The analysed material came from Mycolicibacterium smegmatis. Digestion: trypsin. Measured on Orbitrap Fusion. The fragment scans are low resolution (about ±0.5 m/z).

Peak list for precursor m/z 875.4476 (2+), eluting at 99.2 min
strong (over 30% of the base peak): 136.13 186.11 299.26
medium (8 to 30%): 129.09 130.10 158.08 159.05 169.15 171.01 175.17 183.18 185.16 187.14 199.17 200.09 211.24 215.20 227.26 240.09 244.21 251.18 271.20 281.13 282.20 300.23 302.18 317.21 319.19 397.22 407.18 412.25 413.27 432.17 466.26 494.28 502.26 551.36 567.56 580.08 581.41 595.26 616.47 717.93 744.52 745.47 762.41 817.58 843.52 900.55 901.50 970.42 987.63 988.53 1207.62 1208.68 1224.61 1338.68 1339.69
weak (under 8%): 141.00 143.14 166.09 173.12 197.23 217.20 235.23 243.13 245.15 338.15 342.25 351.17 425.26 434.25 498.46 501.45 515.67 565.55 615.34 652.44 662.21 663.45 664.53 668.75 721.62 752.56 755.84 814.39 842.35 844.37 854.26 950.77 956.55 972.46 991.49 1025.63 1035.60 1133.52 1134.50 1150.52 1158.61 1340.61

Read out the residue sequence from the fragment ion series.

In neutral form, the 2+ precursor at m/z 875.4476 has a mass of 1748.881 Da.

y-ion series, C-terminus onward, starting at 19.018 (water plus a proton):
y? 407.18: +388.16 = a stretch that the mass alone does not identify
y? 581.41: +174.23 = a gap consistent with S + S
y? 744.52: +163.11 = Y
y? 843.52: +99.00 = V
y? 900.55: +57.03 = G
y? 987.63: +87.08 = S
y? 1150.52: +162.89 = Y
y? 1207.62: +57.10 = G
y? 1338.68: +131.06 = M
Subtracting the last y ion from MH+: 411.21 = a stretch that the mass alone does not identify

b-ion ladder, read starting at the N-terminus, from a single proton (1.007):
b2 186.11: +185.10 = possibly A + N, or G + K/Q
b3 299.26: +113.15 = L/I
b4 412.25: +112.99 = L/I

That gives [185.10 Da]LLMGYSGVY[174.23 Da][388.16 Da]; these steps do not settle the rest. Leu and Ile weigh the same, so both are written L.

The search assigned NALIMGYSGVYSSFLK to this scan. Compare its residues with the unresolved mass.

185.10 = NA (calculated 185.080)
174.23 = SS (calculated 174.064)
388.16 = FLK (calculated 388.247)
Total: 1748.881 Da calculated, 1748.881 Da from the precursor.

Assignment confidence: 99%
Peak identities:
* 129.09 = y1-H2O
* 136.13 = imm(Y)
* 158.08 = a2
* 169.15 = b2-NH3
* 186.11 = b2
* 243.13 = y2-NH3
* 271.20 = a3
* 281.13 = b3-H2O
* 282.20 = b3-NH3
* 299.26 = b3
* 407.18 = y3
* 412.25 = b4
* 494.28 = y4 or y9++
* 581.41 = y5
* 744.52 = y6
* 843.52 = y7
* 844.37 = y7 iso1
* 900.55 = y8
* 987.63 = y9
* 1133.52 = y10-NH3
* 1150.52 = y10
* 1207.62 = y11
* 1208.68 = y11 iso1
* 1338.68 = y12
* 1339.69 = y12 iso1